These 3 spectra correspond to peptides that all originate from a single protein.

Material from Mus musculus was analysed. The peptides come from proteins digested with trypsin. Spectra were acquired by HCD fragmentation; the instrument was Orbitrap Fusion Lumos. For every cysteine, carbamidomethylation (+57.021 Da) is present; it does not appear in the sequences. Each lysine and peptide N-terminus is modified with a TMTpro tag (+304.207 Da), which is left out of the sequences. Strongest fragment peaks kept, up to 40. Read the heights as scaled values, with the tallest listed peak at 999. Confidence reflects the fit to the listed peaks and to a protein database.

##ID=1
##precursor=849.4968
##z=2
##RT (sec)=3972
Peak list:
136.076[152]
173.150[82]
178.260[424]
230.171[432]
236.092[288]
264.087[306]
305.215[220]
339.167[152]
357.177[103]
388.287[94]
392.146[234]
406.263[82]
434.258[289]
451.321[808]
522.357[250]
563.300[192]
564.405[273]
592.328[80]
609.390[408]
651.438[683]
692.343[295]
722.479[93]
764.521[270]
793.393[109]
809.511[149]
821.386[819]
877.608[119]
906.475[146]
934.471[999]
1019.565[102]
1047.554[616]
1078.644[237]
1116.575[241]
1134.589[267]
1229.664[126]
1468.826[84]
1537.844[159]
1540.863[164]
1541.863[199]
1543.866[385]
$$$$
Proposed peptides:
- EEEELISLK: 99%
Annotated peaks:
b_5 934.47
b_4 821.39
y_1 451.32
y_3 651.44
b_6 1047.55
b_3 692.34
b_1 434.26
y_2 564.41
y_4 764.52
b_7 1134.59
b_7-18 1116.58
tag ion 305.22
b_2 563.30
a_5 906.48
b_8-18 1229.66
y_5 877.61
a_4 793.39
a_6 1019.57
a_1 406.26

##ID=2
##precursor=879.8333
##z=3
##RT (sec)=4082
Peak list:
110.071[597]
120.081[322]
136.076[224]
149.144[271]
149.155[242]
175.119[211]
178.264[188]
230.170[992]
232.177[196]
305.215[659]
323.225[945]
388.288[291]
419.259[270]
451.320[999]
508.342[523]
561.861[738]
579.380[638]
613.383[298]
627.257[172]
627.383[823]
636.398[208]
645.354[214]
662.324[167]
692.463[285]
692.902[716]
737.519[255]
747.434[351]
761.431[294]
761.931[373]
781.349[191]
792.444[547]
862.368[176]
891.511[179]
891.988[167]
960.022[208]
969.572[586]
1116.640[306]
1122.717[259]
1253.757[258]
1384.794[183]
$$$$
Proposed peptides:
- KALSNMMHFGGYIQK: 99%
Annotated peaks:
y_1 451.32
b_6^2+ 627.38
b_5^2+ 561.86
b_7^2+ 692.90
tag ion 305.22
y_2 579.38
immonium H 110.07
y_6 969.57
b_8^2+ 13C 761.93
immonium F 120.08
y_7 1116.64
b_8^2+ 761.43
y_3 692.46
b_5 1122.72
b_6 1253.76
b_1 737.52
immonium Y 136.08
b_7 1384.79
b_11^2+ 891.99

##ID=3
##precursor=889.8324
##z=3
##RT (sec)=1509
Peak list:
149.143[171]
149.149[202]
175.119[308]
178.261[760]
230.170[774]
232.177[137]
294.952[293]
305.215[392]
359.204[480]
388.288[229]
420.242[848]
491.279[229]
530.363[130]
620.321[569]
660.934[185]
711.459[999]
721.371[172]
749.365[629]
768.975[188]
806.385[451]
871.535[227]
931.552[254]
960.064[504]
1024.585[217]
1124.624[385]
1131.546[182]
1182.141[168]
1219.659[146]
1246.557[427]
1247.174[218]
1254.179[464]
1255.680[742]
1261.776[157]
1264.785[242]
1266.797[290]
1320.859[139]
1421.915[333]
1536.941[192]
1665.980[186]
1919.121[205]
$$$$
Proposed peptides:
- DAEEGPVEDTKPKPSR: 99%
Annotated peaks:
y_7^2+ 711.46
b_1 420.24
b_4 749.37
b_3 620.32
y_12^2+ 960.06
y_3 359.20
b_5 806.39
tag ion 305.22
y_15^2+ 1124.62
y_7 1421.92
y_1 175.12
y_11^2+ 931.55
b_2 491.28
y_5-17 871.54
y_13^2+ 1024.59
y_12 1919.12
y_8 1536.94
y_8^2+ 768.98
y_9 1665.98
y_6^2+ 660.93
b_8 1131.55
a_4 721.37
y_6 1320.86
int KP 530.36

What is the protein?
Troponin T, cardiac muscle (Tnnt2, P50752).

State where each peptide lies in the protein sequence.
DAEEGPVEDTKPKPSR (66-81), EEEELISLK (129-137), KALSNMMHFGGYIQK (189-203).

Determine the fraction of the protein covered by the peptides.
They cover 40 of 301 residues (13%).